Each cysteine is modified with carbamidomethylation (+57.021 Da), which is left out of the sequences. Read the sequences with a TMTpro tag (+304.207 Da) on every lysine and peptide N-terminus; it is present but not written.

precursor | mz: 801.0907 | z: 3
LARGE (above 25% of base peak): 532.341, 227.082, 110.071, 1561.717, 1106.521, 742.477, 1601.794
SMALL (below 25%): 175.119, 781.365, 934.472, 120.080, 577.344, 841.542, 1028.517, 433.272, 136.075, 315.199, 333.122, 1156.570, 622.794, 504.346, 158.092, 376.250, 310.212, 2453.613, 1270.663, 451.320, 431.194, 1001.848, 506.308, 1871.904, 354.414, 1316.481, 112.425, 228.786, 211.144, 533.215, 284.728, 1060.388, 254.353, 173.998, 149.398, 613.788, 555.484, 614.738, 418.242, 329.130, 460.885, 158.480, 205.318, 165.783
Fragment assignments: immonium H at 110.071 | immonium F at 120.080 | immonium Y at 136.075 | y(1)-NH3 at 158.092 | y(1) at 175.119 | int(PL) at 211.144 | int(VPL) at 310.212 | b(1) at 376.250 | y(3)-NH3 at 418.242 | b(2) at 433.272 | a(3) at 504.346 | y(4) at 506.308 | b(3) at 532.341 | y(5) at 577.344 | b(5) at 742.477 | b(6) at 841.542 | y(8) at 934.472 | y(10) at 1106.521
Call: AGVPLVPGYHGDNQDAAFLR (confidence 0.99)
Chemical formula: C102[13C]7H166N28[15N]2O31
Calculated mass: 2400.2511 Da
Matched intensity: 53%
Bonds covered: 10 of 19
Termini: one end was not made by the enzyme

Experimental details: Digestion was done with trypsin. Instrument for these spectra: Orbitrap Exploris 480. The peak lists were processed by MaxQuant, which moves fragments of known charge to their 1+ m/z.